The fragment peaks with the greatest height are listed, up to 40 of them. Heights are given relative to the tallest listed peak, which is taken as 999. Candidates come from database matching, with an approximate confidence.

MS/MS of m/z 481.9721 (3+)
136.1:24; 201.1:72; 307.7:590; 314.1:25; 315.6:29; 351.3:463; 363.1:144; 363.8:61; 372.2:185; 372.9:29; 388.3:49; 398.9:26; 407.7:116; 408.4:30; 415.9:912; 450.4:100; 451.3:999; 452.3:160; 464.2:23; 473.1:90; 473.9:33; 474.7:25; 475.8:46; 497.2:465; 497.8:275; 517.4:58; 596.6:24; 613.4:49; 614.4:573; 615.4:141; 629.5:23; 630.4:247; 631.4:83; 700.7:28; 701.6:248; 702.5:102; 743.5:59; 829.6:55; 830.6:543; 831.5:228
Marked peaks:
mz,ion
451.3,y1
415.9,b5++
307.7,y2++
614.4,y2
830.6,b5
497.2,b6++
351.3,b4++
701.6,b4
630.4,b3
831.5,b5 iso1
372.2,y3++
452.3,y1 iso1
615.4,y2 iso1
407.7,y4++
702.5,b4 iso1
631.4,b3 iso1
743.5,y3
517.4,b2
398.9,y4-H2O++
136.1,immonium Y
464.2,y5++
Peptide matches:
- (+304.21)-VLLAEYK(+304.21), high, 99%
Mods: a TMTpro tag on the N-terminus and a TMTpro tag on K7 | Chemical formula: C56[13C]14H116N10[15N]4O17 | Monoisotopic mass: 1442.8994 Da | Precursor mass error: -3.4 ppm | Explained intensity: 84% | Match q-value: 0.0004 | Protein: Serine/threonine-protein kinase N2 (PKN2, Q16513) | Location: 671-677 | Organism: Homo sapiens | Observed mass: 1442.894 Da

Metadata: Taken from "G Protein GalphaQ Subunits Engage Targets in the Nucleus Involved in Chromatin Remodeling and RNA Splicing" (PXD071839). The sample was obtained from Homo sapiens. Protease: trypsin. Which instrument and fragmentation? Orbitrap Fusion and CID. Fragments were measured at unit resolution, so match them within 0.5 m/z.